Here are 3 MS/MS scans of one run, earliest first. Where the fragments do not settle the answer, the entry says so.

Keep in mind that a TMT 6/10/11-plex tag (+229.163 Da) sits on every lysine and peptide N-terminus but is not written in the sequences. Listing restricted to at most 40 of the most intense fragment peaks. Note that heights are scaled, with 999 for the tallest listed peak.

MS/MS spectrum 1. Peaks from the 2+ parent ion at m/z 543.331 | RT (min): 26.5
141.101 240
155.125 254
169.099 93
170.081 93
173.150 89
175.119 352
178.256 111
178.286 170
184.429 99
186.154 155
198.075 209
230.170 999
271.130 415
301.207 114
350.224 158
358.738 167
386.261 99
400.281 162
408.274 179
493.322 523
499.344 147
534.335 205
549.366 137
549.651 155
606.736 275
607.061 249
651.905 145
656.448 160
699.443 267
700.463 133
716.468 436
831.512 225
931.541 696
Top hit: no confident match
Measured neutral mass: 1084.647 Da

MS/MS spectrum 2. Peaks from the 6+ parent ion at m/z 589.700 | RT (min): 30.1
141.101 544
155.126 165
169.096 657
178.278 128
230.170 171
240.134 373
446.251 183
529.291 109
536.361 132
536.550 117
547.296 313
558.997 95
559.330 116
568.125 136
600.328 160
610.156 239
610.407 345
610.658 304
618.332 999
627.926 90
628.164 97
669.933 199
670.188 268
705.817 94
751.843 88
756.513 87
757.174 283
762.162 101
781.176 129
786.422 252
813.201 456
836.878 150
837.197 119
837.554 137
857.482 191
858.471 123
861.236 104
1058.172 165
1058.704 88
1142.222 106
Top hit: SETAPAAPAAPAPAEKTPVKKKAR (confidence 0.90)
Mods: only the fixed ones; Cleavages seen: 7 of 23; Organism: Homo sapiens; Measured neutral mass: 3532.156 Da
Fragment assignments: tag ion at 230.170, int. APA at 240.134, b2 at 446.251, b3-H2O at 529.291, b3 at 547.296, b4-H2O at 600.328, b4 at 618.332, y12 3+ at 757.174, b6 at 786.422, y14 3+ at 813.201, y15 3+ at 836.878

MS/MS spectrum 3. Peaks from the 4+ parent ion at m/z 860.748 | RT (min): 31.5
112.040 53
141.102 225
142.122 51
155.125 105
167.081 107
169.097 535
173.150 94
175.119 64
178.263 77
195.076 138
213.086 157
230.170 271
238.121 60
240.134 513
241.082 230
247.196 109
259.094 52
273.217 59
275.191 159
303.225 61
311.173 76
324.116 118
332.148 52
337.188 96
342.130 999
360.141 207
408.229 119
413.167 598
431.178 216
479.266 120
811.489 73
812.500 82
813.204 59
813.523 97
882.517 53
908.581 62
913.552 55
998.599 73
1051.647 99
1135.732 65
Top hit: unassigned
Measured neutral mass: 3438.963 Da

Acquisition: Species listed for the study: Homo sapiens and Rattus norvegicus. Protease for the digest: Arg-C. Fragmentation by HCD; spectra measured on Orbitrap Fusion Lumos.